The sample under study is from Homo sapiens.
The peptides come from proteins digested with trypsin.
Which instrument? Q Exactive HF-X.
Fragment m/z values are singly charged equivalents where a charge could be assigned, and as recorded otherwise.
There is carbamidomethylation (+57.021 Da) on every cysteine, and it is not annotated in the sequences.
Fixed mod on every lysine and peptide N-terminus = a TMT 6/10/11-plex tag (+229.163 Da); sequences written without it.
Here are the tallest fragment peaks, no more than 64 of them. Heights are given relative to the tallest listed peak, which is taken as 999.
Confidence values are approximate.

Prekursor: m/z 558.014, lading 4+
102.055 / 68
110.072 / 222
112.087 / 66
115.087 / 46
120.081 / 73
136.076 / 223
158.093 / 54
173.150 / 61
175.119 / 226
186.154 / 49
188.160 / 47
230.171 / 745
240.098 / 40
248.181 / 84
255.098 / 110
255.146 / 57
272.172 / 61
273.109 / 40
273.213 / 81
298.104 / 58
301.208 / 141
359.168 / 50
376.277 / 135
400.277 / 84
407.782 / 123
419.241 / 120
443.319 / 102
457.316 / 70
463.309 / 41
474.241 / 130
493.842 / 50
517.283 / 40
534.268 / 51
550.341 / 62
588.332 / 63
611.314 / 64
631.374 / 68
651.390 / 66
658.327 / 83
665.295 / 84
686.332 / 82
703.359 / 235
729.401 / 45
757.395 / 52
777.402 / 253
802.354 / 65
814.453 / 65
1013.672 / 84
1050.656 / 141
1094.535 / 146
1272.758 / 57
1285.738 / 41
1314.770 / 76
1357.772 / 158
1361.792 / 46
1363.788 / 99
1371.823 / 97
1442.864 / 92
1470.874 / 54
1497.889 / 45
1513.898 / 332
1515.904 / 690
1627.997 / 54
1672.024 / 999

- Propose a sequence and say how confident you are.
  #1 SRDDLYDQDDSRDFPR [99%]

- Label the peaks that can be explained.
  112.087 imm R-NH3; 120.081 imm F; 136.076 imm Y; 158.093 y1-NH3; 175.119 y1; 230.171 tag ion; 255.146 y2-NH3; 272.172 y2; 359.168 internal-DSR; 419.241 y3; 534.268 y4; 588.332 b3; 686.332 b4-NH3; 703.359 b4; 777.402 y6; 1094.535 b7

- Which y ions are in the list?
  y1, y2, y3, y4 and y6.

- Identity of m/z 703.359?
  What appears at m/z 703.359 is b4, namely the first 4 residues (SRDD), charge 1+.